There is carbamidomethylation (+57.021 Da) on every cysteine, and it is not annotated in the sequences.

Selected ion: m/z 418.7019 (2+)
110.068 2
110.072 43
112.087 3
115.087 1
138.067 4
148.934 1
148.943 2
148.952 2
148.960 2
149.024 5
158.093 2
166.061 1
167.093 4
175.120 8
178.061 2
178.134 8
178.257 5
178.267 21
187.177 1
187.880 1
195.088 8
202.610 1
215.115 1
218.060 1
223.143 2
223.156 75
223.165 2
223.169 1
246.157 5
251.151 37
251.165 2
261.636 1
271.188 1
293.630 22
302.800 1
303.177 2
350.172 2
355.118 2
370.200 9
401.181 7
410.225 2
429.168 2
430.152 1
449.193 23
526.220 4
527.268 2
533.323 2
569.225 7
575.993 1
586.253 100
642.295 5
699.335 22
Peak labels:
mz,ion
175.120,y_1 +R
449.193,y_4 +GCG
586.253,y_5 +H
293.630,y_5²⁺
699.335,y_6 +I
350.172,y_6²⁺
251.151,b_2 +HI
158.093,y_1-NH3
215.115,y_2-NH3
569.225,y_5-NH3
370.200,b_3-H2O
223.156,a_2
167.093,internal HG-CO
195.088,internal HG
218.060,internal GC
355.118,internal HGC
110.072,H immonium
112.087,R-NH3 immonium
Leading candidate: HIHGCGR [0.95]
Chemical formula: C33H53N15O9S
Share of listed intensity explained: 78%
Bonds covered: 4 of 6
Protein: Sarcosine oxidase delta subunit protein (soxDch, Q2K479)
Measured neutral mass: 835.389 Da

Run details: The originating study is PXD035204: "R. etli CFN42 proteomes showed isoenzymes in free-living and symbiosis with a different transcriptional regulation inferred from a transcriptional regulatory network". Material from Rhizobium etli CFN 42 was analysed. Sample details: strain: CFN42; material: free-living cells; setting: free-living culture; time: 6 h growth; medium: minimal medium with ammonium chloride and succinate. Proteolytic enzyme: trypsin. Note that the data were acquired on LTQ with HCD fragmentation.